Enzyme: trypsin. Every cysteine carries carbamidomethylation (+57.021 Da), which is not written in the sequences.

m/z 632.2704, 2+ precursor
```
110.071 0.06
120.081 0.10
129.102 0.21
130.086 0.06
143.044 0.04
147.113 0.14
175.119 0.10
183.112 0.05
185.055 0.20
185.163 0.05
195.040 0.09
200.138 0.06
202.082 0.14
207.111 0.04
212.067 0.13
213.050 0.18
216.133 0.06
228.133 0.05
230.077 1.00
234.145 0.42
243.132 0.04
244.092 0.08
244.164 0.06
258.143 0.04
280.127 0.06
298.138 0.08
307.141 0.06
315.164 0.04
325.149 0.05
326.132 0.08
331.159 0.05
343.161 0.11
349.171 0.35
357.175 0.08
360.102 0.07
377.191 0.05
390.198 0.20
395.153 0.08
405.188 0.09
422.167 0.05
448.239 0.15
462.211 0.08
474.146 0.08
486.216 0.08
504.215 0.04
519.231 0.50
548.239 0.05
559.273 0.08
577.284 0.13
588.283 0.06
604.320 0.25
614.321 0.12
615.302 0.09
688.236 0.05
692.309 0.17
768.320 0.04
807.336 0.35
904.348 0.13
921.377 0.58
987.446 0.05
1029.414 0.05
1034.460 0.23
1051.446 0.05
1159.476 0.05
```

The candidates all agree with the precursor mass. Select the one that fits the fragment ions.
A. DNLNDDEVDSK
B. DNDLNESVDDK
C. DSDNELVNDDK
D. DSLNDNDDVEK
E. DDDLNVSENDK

Best fit: A

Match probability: 0.99
Peak identities: 129.102 -> y1-H2O, 130.086 -> y1-NH3, 147.113 -> y1, 200.138 -> internal-NL-CO, 202.082 -> a2, 212.067 -> b2-H2O, 213.050 -> b2-NH3, 216.133 -> y2-H2O, 228.133 -> internal-NL, 230.077 -> b2, 234.145 -> y2, 315.164 -> a3, 325.149 -> b3-H2O, 326.132 -> b3-NH3, 331.159 -> y3-H2O, 343.161 -> b3, 349.171 -> y3, 360.102 -> internal-DDE, 448.239 -> y4, 474.146 -> internal-NDDE, 559.273 -> y5-H2O, 577.284 -> y5, 692.309 -> y6, 807.336 -> y7, 904.348 -> y8-NH3, 921.377 -> y8, 1034.460 -> y9